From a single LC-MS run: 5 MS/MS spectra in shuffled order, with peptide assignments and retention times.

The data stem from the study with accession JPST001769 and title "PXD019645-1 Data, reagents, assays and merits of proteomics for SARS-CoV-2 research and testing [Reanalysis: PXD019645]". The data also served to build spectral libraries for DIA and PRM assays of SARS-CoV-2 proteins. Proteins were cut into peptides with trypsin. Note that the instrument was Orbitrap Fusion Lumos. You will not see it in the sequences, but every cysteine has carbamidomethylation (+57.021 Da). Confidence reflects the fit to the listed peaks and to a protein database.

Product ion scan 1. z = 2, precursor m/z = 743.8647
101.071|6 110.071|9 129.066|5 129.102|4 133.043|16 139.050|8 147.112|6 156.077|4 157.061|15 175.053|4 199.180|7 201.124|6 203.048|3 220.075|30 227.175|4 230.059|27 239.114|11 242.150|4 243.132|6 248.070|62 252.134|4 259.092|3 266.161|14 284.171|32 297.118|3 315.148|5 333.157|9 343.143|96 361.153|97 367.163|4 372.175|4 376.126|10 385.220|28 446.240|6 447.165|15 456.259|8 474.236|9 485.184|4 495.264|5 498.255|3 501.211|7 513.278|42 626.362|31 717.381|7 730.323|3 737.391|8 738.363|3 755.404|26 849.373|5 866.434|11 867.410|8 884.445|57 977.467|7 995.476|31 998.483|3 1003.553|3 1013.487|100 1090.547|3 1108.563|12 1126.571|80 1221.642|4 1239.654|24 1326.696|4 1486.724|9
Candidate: CSLLEEELGATHK (prob. 99%)
What each peak is:
ion	m/z
internal GA-CO	101.071
immonium H	110.071
internal GA	129.066
y1-H2O	129.102
a1	133.043
y1	147.112
internal LL-CO	199.180
internal SL	201.124
a2	220.075
internal LL	227.175
b2-H2O	230.059
internal TH	239.114
internal LGA	242.150
internal LE	243.132
b2	248.070
internal EE	259.092
y2-H2O	266.161
y2	284.171
a3	333.157
b3-H2O	343.143
b3	361.153
internal LEE	372.175
y3	385.220
a4	446.240
y4	456.259
b4	474.236
y5-H2O	495.264
y5	513.278
y6	626.362
y7-H2O	737.391
y7	755.404
y8-H2O	866.434
y8	884.445
y9-H2O	995.476
y9	1013.487
y10-H2O	1108.563
y10	1126.571
y11-H2O	1221.642
y11	1239.654
y12	1326.696
parent	1486.724
tR = 9.0 min

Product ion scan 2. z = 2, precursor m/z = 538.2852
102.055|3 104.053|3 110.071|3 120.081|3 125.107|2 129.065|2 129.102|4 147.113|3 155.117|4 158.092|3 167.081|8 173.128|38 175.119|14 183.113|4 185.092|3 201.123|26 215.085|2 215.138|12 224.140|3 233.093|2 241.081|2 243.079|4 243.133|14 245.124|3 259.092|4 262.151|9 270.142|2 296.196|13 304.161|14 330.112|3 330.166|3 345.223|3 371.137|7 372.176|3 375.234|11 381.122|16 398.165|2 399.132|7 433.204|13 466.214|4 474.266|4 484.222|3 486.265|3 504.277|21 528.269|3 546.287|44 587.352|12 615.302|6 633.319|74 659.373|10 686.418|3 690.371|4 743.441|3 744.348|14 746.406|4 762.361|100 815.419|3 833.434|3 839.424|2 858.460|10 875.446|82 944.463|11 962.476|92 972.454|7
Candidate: LSLEEELSR (prob. 99%)
What each peak is:
ion	m/z
immonium E	102.055
y1-NH3	158.092
a2	173.128
y1	175.119
b2-H2O	183.113
b2	201.123
internal LE-CO	215.138
internal EE-H2O	241.081
internal LE	243.133
y2-NH3	245.124
internal EE	259.092
y2	262.151
b3-H2O	296.196
internal SLE	330.166
internal LEE	372.176
y3	375.234
y4-H2O	486.265
y4	504.277
y5	633.319
y6-H2O	744.348
y6	762.361
y7	875.446
y8-H2O	944.463
y8	962.476
tR = 9.9 min

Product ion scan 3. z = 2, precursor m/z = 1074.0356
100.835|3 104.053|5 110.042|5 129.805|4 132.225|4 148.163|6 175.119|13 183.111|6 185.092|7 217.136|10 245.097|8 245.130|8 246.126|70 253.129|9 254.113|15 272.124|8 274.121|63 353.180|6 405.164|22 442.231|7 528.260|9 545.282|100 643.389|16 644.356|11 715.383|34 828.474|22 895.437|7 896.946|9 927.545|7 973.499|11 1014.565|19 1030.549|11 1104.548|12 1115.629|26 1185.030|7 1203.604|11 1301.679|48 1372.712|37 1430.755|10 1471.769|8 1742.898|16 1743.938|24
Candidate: CLMPSSVAGETSVLAVPSWR (prob. 99%)
What each peak is:
ion	m/z
immonium M	104.053
y1	175.119
internal PS	185.092
internal LM-CO	217.136
internal LM	245.130
a2	246.126
internal PSS-H2O	254.113
internal PSS	272.124
b2	274.121
b3	405.164
internal PSSVA	442.231
y4-NH3	528.260
y4	545.282
y5	644.356
y6	715.383
y7	828.474
y8	927.545
y9	1014.565
y10	1115.629
y12	1301.679
y13	1372.712
y14	1471.769
y17	1742.898
tR = 14.8 min

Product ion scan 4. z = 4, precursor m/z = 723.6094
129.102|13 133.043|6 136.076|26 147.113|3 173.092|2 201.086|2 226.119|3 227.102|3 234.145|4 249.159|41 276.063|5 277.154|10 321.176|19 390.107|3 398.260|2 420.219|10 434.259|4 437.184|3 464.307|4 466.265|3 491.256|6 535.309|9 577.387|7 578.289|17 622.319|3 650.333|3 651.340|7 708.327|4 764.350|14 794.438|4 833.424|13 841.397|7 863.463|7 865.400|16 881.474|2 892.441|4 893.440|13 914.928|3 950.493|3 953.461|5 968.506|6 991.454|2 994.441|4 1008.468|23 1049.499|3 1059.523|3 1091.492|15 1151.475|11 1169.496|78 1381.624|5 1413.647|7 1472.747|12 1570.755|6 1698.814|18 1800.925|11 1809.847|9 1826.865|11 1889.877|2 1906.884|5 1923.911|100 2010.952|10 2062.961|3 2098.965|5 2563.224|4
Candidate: AEKPPLSASSPQQRPPEPETGESAGTSR (prob. 99%)
What each peak is:
ion	m/z
a2	173.092
b2	201.086
internal PQ	226.119
internal PE	227.102
y4	420.219
internal PPLSA	466.265
y5	491.256
y6	578.289
y8	764.350
b8	794.438
y16-NH3²⁺	841.397
b9-H2O	863.463
y9	865.400
b9	881.474
b17-NH3²⁺	892.441
b10-H2O	950.493
y18-H2O²⁺	953.461
b10	968.506
y10	994.441
y20²⁺	1049.499
y11	1091.492
y15	1570.755
y16	1698.814
b17	1800.925
y17-NH3	1809.847
y17	1826.865
y18-NH3	1906.884
y18	1923.911
y19	2010.952
y25	2563.224
tR = 5.6 min

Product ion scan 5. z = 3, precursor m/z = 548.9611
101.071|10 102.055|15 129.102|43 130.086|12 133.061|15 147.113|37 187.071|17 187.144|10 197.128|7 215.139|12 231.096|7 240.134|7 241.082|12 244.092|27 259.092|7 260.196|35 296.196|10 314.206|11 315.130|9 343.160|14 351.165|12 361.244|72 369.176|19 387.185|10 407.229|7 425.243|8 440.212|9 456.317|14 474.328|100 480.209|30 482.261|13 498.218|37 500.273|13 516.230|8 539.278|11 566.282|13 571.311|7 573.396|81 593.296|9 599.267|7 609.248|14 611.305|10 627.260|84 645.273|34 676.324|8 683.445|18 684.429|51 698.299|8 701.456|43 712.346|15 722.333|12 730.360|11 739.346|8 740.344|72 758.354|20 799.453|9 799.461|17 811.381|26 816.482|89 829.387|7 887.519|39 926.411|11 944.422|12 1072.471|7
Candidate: EEKEELADQVLTLK (prob. 99%)
What each peak is:
ion	m/z
immonium Q	101.071
a1	102.055
y1-H2O	129.102
y1-NH3	130.086
y1	147.113
internal AD	187.071
internal LT-CO	187.144
internal LT-H2O	197.128
internal LT	215.139
a2	231.096
b2-H2O	241.082
internal DQ	244.092
b2	259.092
y2	260.196
internal VLT-H2O	296.196
internal VLT	314.206
internal ADQ	315.130
internal DQV	343.160
y3	361.244
b3-H2O	369.176
b3	387.185
y4-H2O	456.317
y4	474.328
b4-H2O	498.218
internal KEEL	500.273
b4	516.230
y5	573.396
b5-H2O	627.260
b5	645.273
y6-H2O	683.445
y6-NH3	684.429
y6	701.456
a6	730.360
b6-H2O	740.344
b6	758.354
y7-NH3	799.453
b7-H2O	811.381
y7	816.482
b7	829.387
y8	887.519
b8-H2O	926.411
b8	944.422
b9	1072.471
tR = 10.2 min